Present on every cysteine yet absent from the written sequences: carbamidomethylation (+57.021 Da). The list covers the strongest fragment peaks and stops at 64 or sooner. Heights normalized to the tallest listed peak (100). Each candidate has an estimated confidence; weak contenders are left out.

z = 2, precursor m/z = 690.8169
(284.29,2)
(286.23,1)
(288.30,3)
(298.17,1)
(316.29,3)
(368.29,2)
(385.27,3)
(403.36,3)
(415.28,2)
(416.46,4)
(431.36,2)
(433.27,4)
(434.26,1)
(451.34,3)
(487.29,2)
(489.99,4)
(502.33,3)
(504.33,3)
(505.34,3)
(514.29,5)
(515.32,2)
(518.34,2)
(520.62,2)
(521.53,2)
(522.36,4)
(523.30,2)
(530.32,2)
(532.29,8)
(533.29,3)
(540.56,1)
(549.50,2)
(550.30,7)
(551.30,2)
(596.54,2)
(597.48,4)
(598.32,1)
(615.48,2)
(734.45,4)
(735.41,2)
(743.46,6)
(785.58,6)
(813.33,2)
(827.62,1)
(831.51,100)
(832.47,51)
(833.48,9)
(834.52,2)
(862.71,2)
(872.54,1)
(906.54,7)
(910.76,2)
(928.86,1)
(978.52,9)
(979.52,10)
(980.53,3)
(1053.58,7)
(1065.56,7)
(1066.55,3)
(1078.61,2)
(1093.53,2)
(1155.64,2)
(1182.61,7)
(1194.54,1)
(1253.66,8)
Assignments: 518.34 is y4; 831.51 is y7 +PSE; 416.46 is y7^2+; 316.29 is b3 +VSE; 550.30 is b5 +SF; 1093.53 is b10; 532.29 is b5-18; 522.36 is a5; 978.52 is y8 or b9; 533.29 is b5-18 iso1; 551.30 is b5 iso1; 832.47 is y7 iso1
Leading candidate: VSESFPSEDDLR
Match confidence: 99%
Intensity explained: 54%
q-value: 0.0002
Organism: Bdellovibrio bacteriovorus
Precursor neutral mass: 1379.619 Da

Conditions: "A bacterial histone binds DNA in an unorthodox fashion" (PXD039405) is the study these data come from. Conditions of this sample: organism: Bdellovibrio bacteriovorus; material: cells; extract: sucrose gradient top fraction (soluble cytosolic proteins); method: LTQ Orbitrap Velos, CID, 120 min stepped gradient. Proteolytic enzyme: trypsin. Precursors were fragmented using CID. Fragment masses are of low resolution, good to about 0.5 m/z.